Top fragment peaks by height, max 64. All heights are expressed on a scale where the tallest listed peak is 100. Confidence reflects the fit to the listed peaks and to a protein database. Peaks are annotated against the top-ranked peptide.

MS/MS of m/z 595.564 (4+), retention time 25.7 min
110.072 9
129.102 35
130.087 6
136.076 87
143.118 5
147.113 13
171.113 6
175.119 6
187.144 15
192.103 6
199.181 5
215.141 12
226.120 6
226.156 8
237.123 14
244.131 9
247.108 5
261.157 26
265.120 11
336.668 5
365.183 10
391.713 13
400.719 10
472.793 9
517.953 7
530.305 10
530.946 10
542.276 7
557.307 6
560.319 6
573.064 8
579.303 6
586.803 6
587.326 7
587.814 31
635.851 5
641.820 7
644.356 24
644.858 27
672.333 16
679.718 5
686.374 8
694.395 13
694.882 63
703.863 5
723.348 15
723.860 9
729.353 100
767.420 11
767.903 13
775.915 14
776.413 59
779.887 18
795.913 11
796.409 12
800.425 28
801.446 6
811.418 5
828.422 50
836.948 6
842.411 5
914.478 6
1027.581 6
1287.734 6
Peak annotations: y1 +K at 147.113; y2 +N at 261.157; y4 +WI at 560.319; y7++ +KKQ at 472.793; y8++ +D at 530.305; y9++ +N(+0.98) at 587.814; y10++ +L at 644.356; y11++ +T at 694.882; y12++ +Y at 776.413; y12+++ at 517.953; b5 at 557.307; b6 +D at 672.333; b6++ at 336.668; b7 +G at 729.353; b7++ at 365.183; b8 +V at 828.422; y1-H2O at 129.102; y1-NH3 at 130.087; y2-NH3 at 244.131; y9-NH3++ at 579.303; y10-NH3++ at 635.851; y11-NH3++ at 686.374; y12-H2O++ at 767.420; y12-NH3++ at 767.903; a8 at 800.425; internal-TL-CO at 187.144; internal-TL at 215.141; internal-YT-CO at 237.123; internal-YT-H2O at 247.108; internal-YT at 265.120; internal-QWIN at 542.276; imm Y at 136.076; y10++ isotope at 644.858
Peptide call: LRTEGDGVYTLN(+0.98)DKKQWINK - fairly high / LRTEGDGVYTLNDKKQ(+0.98)WINK - very low
Monoisotopic mass: 2378.2230 Da
Matched intensity: 74%
Cleavages seen: 12 of 19
Observed mass: 2378.227 Da
Residues the ladder does not order: L1-G5, K14-Q16, W17-I18

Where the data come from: The sample was sourced from Homo sapiens. Proteins were cut into peptides with trypsin. Fragmentation type: HCD.